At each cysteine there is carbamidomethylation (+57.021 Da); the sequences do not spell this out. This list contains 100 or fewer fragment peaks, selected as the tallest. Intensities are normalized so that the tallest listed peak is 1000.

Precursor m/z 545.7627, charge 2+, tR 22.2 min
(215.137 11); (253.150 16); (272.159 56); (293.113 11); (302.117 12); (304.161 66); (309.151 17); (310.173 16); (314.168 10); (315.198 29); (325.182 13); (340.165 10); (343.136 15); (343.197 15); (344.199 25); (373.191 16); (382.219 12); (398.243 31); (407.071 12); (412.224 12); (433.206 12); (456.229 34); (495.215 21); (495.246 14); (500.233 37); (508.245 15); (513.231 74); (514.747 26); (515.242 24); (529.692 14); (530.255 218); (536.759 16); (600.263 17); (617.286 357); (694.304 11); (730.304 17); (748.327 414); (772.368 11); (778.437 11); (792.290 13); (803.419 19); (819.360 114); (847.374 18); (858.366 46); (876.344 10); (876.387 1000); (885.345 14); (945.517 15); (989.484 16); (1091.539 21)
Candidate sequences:
- TLGAMSPEER: high, 99%
Modified residues: none
Explained intensity: 83%
Bonds covered: 8 of 9
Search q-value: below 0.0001
Protein: Phenylalanine--tRNA ligase alpha subunit (pheS, B8H307)
Position in protein: 44-53
Protein's organism: Caulobacter vibrioides
Observed mass: 1089.511 Da
Ions assigned: {"b2": 215.137, "b3": 272.159, "y2": 304.161, "y5^2+": 309.151, "b4-H2O": 325.182, "b4": 343.197, "int(LGAM)": 373.191, "y3": 433.206, "b5-H2O": 456.229, "y9^2+": 495.246, "y4-NH3": 513.231, "y4": 530.255, "p-H2O^2+": 536.759, "y5-NH3": 600.263, "y5": 617.286, "y6": 748.327, "y7": 819.360, "y8-H2O": 858.366, "y8": 876.387, "y9": 989.484}

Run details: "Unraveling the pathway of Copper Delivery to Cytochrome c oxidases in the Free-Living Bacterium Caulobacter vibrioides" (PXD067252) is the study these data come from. The sample was sourced from Caulobacter vibrioides NA1000. Sample conditions: strain: NA1000; material: whole cells. Digest: trypsin. The spectra were recorded on timsTOF Pro.